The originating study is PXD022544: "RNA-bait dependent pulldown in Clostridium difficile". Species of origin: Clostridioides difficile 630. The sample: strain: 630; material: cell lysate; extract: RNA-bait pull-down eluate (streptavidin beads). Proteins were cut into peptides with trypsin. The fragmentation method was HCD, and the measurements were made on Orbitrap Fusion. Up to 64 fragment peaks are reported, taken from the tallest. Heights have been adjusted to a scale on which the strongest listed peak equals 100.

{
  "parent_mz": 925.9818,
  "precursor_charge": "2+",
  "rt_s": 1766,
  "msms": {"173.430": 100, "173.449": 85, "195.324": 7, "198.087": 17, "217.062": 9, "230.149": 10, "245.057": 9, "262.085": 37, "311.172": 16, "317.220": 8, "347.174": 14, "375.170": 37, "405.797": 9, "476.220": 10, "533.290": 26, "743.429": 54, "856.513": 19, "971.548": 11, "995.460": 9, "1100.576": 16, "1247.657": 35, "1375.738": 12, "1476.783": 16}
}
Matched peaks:
| m/z | ion |
|---|---|
| 743.429 | y7 |
| 262.085 | b2 |
| 375.170 | b3 |
| 1247.657 | y11 |
| 533.290 | y5 |
| 856.513 | y8 |
| 198.087 | b2-CH4SO |
| 1100.576 | y10 |
| 311.172 | b3-CH4SO |
| 1476.783 | y13 |
| 347.174 | a3 |
| 1375.738 | y12 |
| 971.548 | y9 |
| 476.220 | b4 |
| 230.149 | internal TK |
| 995.460 | b8 |
| 245.057 | b2-NH3 |
| 317.220 | y3 |
Putative peptide: M(ox)NITKFEDLPISEGIK
Confidence: 99%
Elemental formula: C82H135N19O27S
Intensity explained: 63%
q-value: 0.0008
From protein: ATP-dependent RNA helicase CshA (CD630_07610, Q189V7)
Location: 1-16
Taxon: Clostridioides difficile